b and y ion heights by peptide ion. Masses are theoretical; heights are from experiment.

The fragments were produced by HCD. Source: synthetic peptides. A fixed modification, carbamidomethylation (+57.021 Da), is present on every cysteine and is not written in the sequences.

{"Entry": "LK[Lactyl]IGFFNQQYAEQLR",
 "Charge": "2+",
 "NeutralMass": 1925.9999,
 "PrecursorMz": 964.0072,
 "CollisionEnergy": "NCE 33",
 "masses": [175.119,288.203,314.207,416.262,427.292,484.313,545.304,616.341,779.405,907.463,907.465,1035.522,1149.565,1296.633,1443.702,1500.723,1613.807],
 "heights": [254,71,1000,195,115,40,96,120,189,164,164,134,234,226,59,229,136],
 "annotation": ["y1","y2","b2","y3","b3","b4","y4","y5","y6","y7","y14²⁺","y8","y9","y10","y11","y12","y13"]}

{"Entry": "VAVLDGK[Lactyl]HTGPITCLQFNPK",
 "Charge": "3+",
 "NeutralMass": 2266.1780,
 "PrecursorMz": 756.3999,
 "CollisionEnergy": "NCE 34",
 "masses": [147.113,171.113,244.166,270.181,358.208,383.265,498.292,505.277,574.309,633.336,637.832,746.420,885.454,993.536,1050.558,1061.043,1260.695,1274.656,1521.773],
 "heights": [207,1000,899,376,206,23,14,162,16,137,15,163,46,27,95,29,27,212,20],
 "annotation": ["y1","b2","y2","b3","y3","b4","b5","y4","b11²⁺","y5","y11²⁺","y6","y15²⁺","b9","b10","b19²⁺","b12","y11","b14"]}

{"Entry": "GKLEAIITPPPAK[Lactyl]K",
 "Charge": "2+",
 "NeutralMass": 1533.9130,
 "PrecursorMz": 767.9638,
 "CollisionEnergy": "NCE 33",
 "masses": [147.113,186.124,299.208,347.229,428.250,499.287,515.319,612.372,709.424,725.456,810.472,826.503,923.556,1036.640,1107.677,1188.699,1236.720,1349.804],
 "heights": [48,160,94,70,261,145,101,444,1000,65,288,82,159,85,79,17,43,38],
 "annotation": ["y1","b2","b3","y2","b4","b5","y4","y5","y6","b7","y7","b8","y8","y9","y10","b12","y11","y12"]}

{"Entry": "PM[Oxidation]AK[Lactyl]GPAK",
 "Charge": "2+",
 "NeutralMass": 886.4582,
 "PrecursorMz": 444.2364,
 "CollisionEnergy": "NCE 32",
 "masses": [147.113,218.150,245.095,258.628,286.674,287.139,315.203,316.133,322.192,335.665,371.184,372.224,395.710,516.249,572.340,573.270,643.377,670.323,741.360,790.413],
 "heights": [590,108,537,27,9,84,198,104,3,220,16,390,54,140,277,321,1000,25,152,540],
 "annotation": ["y1","y2","b2","b4²⁺","y5²⁺","b5²⁺","y3","b3","y6²⁺","b6²⁺","b7²⁺","y4","y7²⁺","b4","y5","b5","y6","b6","b7","y7"]}

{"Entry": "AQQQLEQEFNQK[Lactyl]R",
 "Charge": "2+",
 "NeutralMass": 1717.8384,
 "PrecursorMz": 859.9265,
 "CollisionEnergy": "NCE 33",
 "masses": [175.119,200.103,328.162,375.235,456.220,503.294,569.304,617.337,698.347,764.405,893.448,1021.506,1150.549,1263.633,1391.691,1519.750],
 "heights": [321,439,319,244,204,159,112,306,42,483,448,702,1000,781,345,202],
 "annotation": ["y1","b2","b3","y2","b4","y3","b5","y4","b6","y5","y6","y7","y8","y9","y10","y11"]}

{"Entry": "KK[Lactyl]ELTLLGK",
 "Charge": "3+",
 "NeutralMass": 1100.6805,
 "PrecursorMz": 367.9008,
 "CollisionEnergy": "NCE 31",
 "masses": [147.113,159.113,204.134,215.655,229.634,266.179,317.218,329.218,336.700,430.302,458.261,478.295,531.350,644.434,672.393,785.477],
 "heights": [1000,43,845,40,17,77,904,75,235,426,325,193,439,32,263,150],
 "annotation": ["y1","y3²⁺","y2","y4²⁺","b3²⁺","y5²⁺","y3","b2","b5²⁺","y4","b3","b8²⁺","y5","y6","b5","b6"]}

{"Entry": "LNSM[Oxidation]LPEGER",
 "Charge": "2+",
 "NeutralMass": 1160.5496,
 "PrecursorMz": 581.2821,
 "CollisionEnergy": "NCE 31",
 "masses": [175.119,228.134,294.143,304.162,315.166,350.685,361.183,424.203,462.202,467.719,490.226,524.740,575.286,587.278,700.362,847.398,934.430,1048.473],
 "heights": [102,284,24,20,69,4,106,16,82,23,51,22,27,1000,339,72,286,58],
 "annotation": ["y1","b2","y5²⁺","y2","b3","y6²⁺","y3","y7²⁺","b4","y8²⁺","y4","y9²⁺","b5","y5","y6","y7","y8","y9"]}

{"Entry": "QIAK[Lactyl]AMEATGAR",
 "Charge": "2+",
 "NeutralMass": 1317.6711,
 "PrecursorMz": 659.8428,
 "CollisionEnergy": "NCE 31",
 "masses": [175.119,242.150,246.156,303.178,313.187,368.176,404.225,458.234,475.262,503.753,513.303,537.268,604.305,735.345,806.383,915.460,1006.499,1077.536,1190.620],
 "heights": [1000,224,36,58,320,32,135,26,207,169,30,22,271,578,827,19,168,470,21],
 "annotation": ["y1","b2","y2","y3","b3","y7²⁺","y4","b8²⁺","y5","y9²⁺","b4","b10²⁺","y6","y7","y8","b8","y9","y10","y11"]}

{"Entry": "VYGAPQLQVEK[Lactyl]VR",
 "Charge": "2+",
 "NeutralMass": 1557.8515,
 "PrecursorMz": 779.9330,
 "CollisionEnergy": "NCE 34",
 "masses": [175.119,263.139,274.187,320.160,391.198,474.303,584.838,603.346,620.356,702.414,830.473,943.557,1071.616,1168.668,1239.706,1296.727,1459.790],
 "heights": [129,146,29,487,48,62,338,119,14,138,252,312,112,1000,27,251,15],
 "annotation": ["y1","b2","y2","b3","b4","y3","y9²⁺","y4","y10²⁺","y5","y6","y7","y8","y9","y10","y11","y12"]}

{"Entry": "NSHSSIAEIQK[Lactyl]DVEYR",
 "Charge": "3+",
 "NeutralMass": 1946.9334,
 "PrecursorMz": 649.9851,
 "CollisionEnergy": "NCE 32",
 "masses": [175.119,338.182,339.141,349.167,413.688,426.173,441.222,467.225,505.251,513.205,566.293,626.289,681.320,697.326,718.375,805.407,826.369,881.436,917.453,939.453,1009.495,1067.512,1122.579,1251.622,1322.659],
 "heights": [713,448,125,138,57,116,146,407,143,34,529,292,732,405,8,7,916,1000,18,299,564,97,152,6,8],
 "annotation": ["y1","y2","b3","b7²⁺","b8²⁺","b4","y6²⁺","y3","y7²⁺","b5","y4","b6","y5","b7","y11²⁺","y13²⁺","b8","y6","y15²⁺","b9","y7","b10","y8","y9","y10"]}